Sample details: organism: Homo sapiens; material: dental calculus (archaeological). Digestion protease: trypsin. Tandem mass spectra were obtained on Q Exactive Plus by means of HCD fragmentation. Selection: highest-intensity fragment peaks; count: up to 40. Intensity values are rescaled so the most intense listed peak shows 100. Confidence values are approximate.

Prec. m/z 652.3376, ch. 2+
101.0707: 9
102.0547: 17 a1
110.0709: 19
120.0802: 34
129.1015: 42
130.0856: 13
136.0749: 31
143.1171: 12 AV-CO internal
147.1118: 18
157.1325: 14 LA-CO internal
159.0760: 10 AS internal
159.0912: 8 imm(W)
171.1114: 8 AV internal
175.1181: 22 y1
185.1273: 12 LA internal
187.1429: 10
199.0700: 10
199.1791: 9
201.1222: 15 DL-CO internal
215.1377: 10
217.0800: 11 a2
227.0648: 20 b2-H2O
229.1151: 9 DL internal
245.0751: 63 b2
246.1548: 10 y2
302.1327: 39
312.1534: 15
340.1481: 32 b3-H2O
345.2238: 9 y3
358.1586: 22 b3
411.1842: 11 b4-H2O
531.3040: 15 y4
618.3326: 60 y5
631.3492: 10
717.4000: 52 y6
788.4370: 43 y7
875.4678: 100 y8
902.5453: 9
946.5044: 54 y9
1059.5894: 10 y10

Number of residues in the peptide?
Residue count: 12.

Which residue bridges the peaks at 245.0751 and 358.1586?
The gap is 113.0835, which matches leucine or isoleucine (L/I), residue mass 113.0841.

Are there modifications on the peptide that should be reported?
None.

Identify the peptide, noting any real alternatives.
EDLASAVSWVAR
How sure: 0.99

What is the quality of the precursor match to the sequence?
Theoretical m/z = 652.3357, thus error = +2.9 ppm.

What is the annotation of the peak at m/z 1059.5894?
At m/z 1059.5894 the ion is y10, which denotes the last 10 residues (LASAVSWVAR), charge 1+.

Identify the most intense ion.
The ion y8 gives the peak at m/z 875.4678; it corresponds to the last 8 residues (SAVSWVAR), charge 1+.

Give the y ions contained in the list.
y1, y2, y3, y4, y5, y6, y7, y8, y9 and y10.